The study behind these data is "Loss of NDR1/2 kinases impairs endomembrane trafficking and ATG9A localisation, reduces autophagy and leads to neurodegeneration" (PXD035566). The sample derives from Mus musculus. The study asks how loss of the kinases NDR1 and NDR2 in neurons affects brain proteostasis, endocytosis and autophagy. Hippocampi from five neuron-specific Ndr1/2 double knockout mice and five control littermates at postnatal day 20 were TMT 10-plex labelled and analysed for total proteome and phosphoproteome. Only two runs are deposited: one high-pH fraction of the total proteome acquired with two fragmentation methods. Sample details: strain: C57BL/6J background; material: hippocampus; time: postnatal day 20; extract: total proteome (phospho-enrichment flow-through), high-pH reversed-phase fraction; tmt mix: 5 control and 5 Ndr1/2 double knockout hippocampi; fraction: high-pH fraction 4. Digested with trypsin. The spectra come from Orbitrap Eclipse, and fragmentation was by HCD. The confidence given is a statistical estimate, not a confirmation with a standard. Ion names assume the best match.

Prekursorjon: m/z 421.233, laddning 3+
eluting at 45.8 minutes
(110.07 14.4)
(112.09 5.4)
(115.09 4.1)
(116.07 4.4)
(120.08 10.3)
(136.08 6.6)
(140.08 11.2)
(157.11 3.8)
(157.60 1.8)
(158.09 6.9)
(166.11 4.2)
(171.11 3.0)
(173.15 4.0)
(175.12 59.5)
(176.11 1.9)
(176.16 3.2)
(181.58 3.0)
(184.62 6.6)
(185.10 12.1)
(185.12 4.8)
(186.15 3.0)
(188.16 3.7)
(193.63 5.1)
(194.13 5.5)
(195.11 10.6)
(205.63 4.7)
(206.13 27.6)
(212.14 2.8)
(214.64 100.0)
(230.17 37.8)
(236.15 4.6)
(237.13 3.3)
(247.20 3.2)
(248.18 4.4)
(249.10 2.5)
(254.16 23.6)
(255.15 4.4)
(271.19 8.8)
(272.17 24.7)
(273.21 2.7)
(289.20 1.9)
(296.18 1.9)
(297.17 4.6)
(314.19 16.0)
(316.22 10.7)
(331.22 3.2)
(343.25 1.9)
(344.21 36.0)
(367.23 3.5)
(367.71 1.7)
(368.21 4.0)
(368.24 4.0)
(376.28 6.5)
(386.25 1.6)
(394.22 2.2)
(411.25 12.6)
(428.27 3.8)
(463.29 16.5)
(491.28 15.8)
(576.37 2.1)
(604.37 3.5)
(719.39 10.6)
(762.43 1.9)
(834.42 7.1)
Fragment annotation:
- y1, 175.12
- y2, 331.22
- y2++, 166.11
- y3, 428.27
- y3++, 214.64
- b1, 344.21
- b2, 491.28
- b3, 604.37
- b4, 719.39
- b5, 834.42
- y1-H2O, 157.11
- y1-NH3, 158.09
- y2-NH3, 314.19
- y2-NH3++, 157.60
- y3-NH3, 411.25
- y3-NH3++, 206.13
- a1, 316.22
- a2, 463.29
- a3, 576.37
- internal-PR, 254.16
- Imm-R-NH3, 112.09
- Imm-F, 120.08
- intact tag, 230.17
Putative peptide: [+229.1629]-NFLDDPRR
Est. probability: 0.99
PTMs: a TMT 6/10/11-plex tag on the N-terminus | Theoretical neutral mass: 1260.6778 Da | Matched intensity: 67% | Bond coverage: 7 of 7 | Protein match: Coiled-coil domain-containing protein 9 (Ccdc9, Q8VC31) | Location: 191-198 | Neutral mass: 1260.677 Da | Residues the ladder does not order: none